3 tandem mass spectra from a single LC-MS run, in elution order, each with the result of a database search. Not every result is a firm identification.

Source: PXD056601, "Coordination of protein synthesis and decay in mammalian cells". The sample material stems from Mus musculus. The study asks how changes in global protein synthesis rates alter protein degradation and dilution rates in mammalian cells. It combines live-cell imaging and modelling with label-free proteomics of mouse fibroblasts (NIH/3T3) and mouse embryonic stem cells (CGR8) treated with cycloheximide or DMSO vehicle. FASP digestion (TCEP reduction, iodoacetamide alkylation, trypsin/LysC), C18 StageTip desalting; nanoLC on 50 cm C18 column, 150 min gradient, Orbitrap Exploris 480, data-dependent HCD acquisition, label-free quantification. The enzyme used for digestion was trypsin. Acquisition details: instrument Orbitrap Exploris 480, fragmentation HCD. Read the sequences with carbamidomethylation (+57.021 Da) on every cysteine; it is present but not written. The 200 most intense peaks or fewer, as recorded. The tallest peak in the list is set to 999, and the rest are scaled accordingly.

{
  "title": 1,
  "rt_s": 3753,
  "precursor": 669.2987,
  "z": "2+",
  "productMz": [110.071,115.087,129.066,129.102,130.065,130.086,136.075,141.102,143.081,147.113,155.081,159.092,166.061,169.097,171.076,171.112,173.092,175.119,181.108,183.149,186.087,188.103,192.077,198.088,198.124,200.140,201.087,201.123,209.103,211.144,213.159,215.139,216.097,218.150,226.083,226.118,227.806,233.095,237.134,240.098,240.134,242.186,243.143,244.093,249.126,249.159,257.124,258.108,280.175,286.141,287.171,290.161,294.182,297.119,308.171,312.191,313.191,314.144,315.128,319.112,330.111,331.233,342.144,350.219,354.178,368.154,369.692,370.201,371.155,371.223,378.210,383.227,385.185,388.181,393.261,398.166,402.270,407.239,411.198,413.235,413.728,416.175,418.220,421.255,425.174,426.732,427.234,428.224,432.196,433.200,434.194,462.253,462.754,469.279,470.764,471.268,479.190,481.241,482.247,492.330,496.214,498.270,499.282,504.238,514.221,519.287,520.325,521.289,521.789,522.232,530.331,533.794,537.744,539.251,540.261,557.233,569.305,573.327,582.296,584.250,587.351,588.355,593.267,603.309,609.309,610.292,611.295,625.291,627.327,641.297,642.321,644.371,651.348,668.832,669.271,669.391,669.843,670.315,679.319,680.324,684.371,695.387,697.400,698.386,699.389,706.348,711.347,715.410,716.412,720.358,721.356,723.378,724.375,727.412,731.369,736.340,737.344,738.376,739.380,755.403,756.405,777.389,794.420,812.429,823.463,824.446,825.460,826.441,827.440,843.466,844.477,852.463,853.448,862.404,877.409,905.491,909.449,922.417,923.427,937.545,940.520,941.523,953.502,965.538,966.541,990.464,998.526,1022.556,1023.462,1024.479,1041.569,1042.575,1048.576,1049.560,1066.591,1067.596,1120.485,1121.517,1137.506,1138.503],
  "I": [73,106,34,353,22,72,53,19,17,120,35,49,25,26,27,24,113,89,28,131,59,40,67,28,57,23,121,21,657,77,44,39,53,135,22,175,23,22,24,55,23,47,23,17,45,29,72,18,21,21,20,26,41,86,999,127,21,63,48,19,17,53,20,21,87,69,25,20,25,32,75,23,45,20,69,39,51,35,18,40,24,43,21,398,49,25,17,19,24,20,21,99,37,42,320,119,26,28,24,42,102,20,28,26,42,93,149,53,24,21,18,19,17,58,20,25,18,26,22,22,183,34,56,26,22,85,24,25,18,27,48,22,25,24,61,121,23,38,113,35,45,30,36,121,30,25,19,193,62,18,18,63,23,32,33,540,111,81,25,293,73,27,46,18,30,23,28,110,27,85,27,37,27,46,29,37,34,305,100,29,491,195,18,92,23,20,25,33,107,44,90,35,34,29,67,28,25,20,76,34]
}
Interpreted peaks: y1 at 175.119, y5 at 519.287, y6 at 679.319, y7 at 736.340, y8 at 922.417, y9 at 1023.462, y10 at 1137.506, b2 at 201.087, b3 at 315.128, b4 at 416.175, y10-NH3 at 1120.485, b3-H2O at 297.119, b4-H2O at 398.166, b5-H2O at 584.250, a2 at 173.092, a4 at 388.181, immonium W at 159.092, y6 iso1 at 680.324, y7 iso1 at 737.344, y8 iso1 at 923.427, y10 iso1 at 1138.503
Top candidate: AQ(deam)NTWGCGSSLR
Confidence in the match: very high, 99%
Mods: deamidation on Q2
Chemical formula: C54H84N18O20S
Backbone bonds with an ion: 7 of 11
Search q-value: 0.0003
Precursor neutral mass: 1336.583 Da

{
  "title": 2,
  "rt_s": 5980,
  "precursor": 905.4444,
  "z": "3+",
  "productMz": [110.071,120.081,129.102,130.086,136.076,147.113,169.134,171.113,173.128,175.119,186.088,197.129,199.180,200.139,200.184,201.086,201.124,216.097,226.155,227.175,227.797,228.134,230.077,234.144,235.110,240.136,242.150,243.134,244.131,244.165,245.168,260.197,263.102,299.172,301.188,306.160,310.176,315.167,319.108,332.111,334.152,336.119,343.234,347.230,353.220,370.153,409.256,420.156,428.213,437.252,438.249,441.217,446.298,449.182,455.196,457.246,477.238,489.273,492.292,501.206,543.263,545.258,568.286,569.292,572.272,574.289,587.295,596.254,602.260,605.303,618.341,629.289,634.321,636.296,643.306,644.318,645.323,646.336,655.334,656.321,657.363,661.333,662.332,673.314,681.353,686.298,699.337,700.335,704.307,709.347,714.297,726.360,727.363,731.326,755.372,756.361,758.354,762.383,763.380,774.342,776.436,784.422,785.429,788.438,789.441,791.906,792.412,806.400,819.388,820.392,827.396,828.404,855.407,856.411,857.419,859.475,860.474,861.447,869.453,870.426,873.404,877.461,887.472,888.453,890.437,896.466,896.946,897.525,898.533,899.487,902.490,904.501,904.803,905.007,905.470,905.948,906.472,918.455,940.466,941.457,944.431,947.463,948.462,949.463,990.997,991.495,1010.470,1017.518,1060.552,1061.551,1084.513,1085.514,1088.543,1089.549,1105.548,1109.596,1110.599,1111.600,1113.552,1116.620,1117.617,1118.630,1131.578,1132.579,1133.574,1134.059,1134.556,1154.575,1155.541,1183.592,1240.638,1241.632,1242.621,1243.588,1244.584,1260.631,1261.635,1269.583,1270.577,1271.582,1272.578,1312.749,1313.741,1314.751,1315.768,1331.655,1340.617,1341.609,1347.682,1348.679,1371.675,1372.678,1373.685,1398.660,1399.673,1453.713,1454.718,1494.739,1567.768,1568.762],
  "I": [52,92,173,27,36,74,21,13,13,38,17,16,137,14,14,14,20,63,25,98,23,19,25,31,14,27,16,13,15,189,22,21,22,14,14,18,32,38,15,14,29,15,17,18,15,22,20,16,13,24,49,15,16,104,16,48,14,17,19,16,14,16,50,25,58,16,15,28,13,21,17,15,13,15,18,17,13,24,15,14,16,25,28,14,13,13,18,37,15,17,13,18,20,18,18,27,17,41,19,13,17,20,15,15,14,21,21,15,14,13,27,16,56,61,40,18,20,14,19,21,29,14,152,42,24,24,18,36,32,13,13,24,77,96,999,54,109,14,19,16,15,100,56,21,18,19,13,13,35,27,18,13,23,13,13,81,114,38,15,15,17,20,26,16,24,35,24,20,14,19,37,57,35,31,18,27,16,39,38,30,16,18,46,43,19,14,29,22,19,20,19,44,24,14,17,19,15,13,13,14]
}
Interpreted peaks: y1 at 147.113, y2 at 244.165, y3 at 343.234, y6 at 661.333, y7 at 762.383, y8 at 890.437, y9 at 947.463, y10 at 1060.552, y11 at 1131.578, y12 at 1260.631, y13 at 1331.655, y23++ at 1243.588, b2 at 227.175, b4 at 489.273, b6 at 709.347, b9 at 1010.470, y1-H2O at 129.102, y1-NH3 at 130.086, y2-H2O at 226.155, y6-NH3 at 644.318, y8-NH3 at 873.404, y11-H2O at 1113.552, a2 at 199.180, internal-ALG at 242.150, internal-LGQ at 299.172, internal-SCA at 319.108, internal-DGY at 336.119, internal-TSCA at 420.156, immonium F at 120.081, immonium Y at 136.076, a2 iso1 at 200.184, y2 iso1 at 245.168, y6-NH3 iso1 at 645.323, y6 iso1 at 662.332, y7 iso1 at 763.380, y9 iso1 at 948.462, y9 iso2 at 949.463, y10 iso1 at 1061.551, y11 iso1 at 1132.579, y11 iso2 at 1133.574, y12 iso1 at 1261.635
Top candidate: LLFDGYATEKDQAEALGQTSCAVPK isolated at M+2
Confidence in the match: high, 90%
Alternative assignments: LLFDGYATEKDQ(deam)AEALGQTSCAVPK isolated at M+1 (very low, 10%)
A deamidated peptide is hard to tell from a heavier isotope of the unmodified one.
Mods: only the fixed ones
Chemical formula: C118H186N30O41S
Backbone bonds with an ion: 15 of 24
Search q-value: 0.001
Precursor neutral mass: 2713.311 Da (M+2 peak)

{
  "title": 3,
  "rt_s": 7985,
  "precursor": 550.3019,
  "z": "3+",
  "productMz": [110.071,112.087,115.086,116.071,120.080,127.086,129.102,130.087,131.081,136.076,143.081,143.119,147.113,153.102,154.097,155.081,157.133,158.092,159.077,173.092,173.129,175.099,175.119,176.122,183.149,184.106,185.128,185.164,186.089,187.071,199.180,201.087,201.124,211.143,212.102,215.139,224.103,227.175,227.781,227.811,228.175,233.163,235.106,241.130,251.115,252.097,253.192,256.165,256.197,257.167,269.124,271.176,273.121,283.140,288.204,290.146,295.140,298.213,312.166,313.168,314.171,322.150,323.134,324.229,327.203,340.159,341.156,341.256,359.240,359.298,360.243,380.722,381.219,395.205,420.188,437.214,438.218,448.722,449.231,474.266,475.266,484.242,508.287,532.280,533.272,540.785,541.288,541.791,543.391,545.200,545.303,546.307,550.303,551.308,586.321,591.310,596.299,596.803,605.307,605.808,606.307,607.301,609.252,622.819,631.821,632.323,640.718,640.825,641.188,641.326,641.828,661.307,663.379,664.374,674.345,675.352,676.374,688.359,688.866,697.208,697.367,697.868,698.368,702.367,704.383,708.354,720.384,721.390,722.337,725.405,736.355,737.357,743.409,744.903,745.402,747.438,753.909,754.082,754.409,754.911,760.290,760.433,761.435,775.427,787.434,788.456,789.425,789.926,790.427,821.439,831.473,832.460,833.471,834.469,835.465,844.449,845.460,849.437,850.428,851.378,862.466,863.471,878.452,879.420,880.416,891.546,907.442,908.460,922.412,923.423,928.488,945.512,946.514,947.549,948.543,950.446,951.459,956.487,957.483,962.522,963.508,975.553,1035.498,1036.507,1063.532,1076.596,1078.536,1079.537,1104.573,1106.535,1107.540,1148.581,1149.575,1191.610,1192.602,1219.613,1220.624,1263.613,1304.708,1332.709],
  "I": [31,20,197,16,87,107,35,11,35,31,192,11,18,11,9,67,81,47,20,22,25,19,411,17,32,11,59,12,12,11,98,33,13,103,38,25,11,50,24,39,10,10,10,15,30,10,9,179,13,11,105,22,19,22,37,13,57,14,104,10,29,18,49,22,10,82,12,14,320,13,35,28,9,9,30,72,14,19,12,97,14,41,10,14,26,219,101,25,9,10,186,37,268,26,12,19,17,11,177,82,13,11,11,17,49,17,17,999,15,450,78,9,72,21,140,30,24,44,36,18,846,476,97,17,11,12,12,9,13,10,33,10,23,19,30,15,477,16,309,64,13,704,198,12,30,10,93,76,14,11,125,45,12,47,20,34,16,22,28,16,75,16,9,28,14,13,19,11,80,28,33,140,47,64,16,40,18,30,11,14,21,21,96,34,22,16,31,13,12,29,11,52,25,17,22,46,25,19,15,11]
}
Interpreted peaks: none
Top candidate: unknown
Precursor neutral mass: 1647.884 Da